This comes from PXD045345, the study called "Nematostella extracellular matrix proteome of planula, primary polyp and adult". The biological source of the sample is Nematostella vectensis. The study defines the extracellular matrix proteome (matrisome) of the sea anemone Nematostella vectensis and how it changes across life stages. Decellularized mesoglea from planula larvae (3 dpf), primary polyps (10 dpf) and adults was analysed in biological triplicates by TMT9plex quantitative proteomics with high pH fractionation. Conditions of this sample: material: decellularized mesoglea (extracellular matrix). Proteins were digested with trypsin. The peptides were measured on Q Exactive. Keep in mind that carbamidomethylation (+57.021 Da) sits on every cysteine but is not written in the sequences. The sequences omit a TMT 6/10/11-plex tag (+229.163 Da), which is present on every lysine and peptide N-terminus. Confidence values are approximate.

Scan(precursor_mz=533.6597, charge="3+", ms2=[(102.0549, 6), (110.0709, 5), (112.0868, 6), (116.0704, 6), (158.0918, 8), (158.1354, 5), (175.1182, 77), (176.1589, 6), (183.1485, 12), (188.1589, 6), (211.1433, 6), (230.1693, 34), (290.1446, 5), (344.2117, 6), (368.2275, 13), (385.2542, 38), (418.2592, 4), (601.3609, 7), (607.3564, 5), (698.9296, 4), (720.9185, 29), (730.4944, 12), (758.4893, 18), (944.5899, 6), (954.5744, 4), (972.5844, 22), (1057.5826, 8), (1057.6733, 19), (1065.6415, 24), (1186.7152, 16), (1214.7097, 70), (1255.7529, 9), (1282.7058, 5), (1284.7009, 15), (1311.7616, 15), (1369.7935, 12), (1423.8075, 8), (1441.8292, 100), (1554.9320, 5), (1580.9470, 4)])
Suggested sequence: NGKP[+15.9949]TIEPIR (prob. 75%)
Observed mass: 1597.957 Da
Fragment annotation:
mz,ion
175.12,y1
385.25,y3
1255.75,y9
344.21,b1
758.49,b3
972.58,b5
1214.71,b7
1311.76,b8
158.09,y1-NH3
368.23,y3-NH3
954.57,b5-H2O
730.49,a3
944.59,a5
1186.72,a7
183.15,int PI-CO
211.14,int PI
102.05,immonium E
112.09,immonium R-NH3
230.17,tag ion